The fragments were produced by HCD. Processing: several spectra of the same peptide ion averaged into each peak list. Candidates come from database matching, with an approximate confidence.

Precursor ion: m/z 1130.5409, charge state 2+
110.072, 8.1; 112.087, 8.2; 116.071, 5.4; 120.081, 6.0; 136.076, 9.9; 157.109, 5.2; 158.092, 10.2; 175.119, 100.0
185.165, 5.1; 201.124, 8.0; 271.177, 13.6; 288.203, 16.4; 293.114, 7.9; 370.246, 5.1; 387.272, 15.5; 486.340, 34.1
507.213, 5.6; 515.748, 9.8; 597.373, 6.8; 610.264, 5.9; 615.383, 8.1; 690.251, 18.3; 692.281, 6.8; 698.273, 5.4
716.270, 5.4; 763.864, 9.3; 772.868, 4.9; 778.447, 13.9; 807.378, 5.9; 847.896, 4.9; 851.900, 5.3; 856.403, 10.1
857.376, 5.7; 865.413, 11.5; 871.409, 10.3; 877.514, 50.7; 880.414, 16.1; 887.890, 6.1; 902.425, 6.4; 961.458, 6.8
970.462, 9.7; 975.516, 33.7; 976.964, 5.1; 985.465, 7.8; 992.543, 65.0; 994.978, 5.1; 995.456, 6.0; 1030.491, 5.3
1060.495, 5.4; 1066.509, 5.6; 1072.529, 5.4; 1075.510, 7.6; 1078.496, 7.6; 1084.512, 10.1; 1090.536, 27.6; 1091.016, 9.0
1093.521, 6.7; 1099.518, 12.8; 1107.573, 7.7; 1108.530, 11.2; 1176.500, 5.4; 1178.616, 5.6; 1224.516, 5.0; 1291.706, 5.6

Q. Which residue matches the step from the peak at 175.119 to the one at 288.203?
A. The spacing comes out at 113.084. That corresponds to leucine or isoleucine (L/I), residue mass 113.084.

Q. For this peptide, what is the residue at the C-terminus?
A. That is arginine (R).

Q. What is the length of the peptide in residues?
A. It has 20 residues.

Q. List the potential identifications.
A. LDLDTASSQLADDVYEVVLR plus a potassium ion in place of a proton (+37.956 Da), site not determined (prob. 99%)

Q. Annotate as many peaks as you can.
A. 175.119 y_1, 288.203 y_2, 387.272 y_3, 486.340 y_4, 615.383 y_5, 778.447 y_6, 877.514 y_7, 992.543 y_8, 1107.573 y_9, 1178.616 y_10, 157.109 y_1-H2O, 158.092 y_1-NH3, 271.177 y_2-NH3, 370.246 y_3-NH3, 597.373 y_5-H2O, 975.516 y_8-NH3, 1090.536 y_9-NH3, 201.124 a_2, 293.114 internal YE, 507.213 internal DVYE, 112.087 imm(R-NH3), 136.076 imm(Y)

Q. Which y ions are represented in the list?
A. y1, y2, y3, y4, y5, y6, y7, y8, y9 and y10.

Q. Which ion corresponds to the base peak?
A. Assignment for m/z 175.119: y_1, i.e. the last residue (R), charge 1+.

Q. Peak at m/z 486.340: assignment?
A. m/z 486.340 represents y_4, namely the last 4 residues (VVLR), charge 1+.

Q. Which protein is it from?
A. Protein-export protein SecB (secB, P0AG86), residues 42 to 61.